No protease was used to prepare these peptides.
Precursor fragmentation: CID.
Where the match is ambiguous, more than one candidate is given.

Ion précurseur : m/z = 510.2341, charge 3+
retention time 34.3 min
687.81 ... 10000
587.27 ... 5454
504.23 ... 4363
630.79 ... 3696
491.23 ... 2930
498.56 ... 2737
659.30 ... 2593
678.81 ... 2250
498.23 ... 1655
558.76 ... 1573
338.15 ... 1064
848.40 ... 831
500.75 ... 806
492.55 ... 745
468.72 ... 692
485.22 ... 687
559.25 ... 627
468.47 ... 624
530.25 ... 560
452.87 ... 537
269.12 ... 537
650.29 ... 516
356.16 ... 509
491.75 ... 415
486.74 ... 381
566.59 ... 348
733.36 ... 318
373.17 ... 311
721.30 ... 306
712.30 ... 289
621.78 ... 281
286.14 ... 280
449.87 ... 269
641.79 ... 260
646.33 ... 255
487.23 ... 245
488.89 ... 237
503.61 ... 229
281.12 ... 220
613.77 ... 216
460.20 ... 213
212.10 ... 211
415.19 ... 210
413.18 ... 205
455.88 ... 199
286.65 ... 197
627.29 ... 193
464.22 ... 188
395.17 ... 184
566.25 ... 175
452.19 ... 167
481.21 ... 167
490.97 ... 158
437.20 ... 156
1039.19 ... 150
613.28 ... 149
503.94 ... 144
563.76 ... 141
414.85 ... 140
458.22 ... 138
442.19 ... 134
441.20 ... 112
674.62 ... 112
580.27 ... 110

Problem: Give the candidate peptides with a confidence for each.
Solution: GPGGSGGSGGYGGRSRY (high)

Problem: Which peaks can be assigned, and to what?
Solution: {"b(4)": 269.12, "b(5)-H2O": 338.15, "b(5)": 356.16, "b(6)-H2O": 395.17, "b(6)": 413.18, "b(7)-H2O": 452.19, "y(8) 2+": 458.22, "y(9) 2+": 486.74, "y(16) 3+": 491.23, "precursor-H2O 3+": 504.23, "y(10) 2+": 530.25, "y(11) 2+": 558.76, "y(12) 2+": 587.27, "y(13)-H2O 2+": 621.78, "y(13) 2+": 630.79, "y(14)-H2O 2+": 650.29, "y(14) 2+": 659.30, "y(15)-H2O 2+": 678.81, "y(15) 2+": 687.81}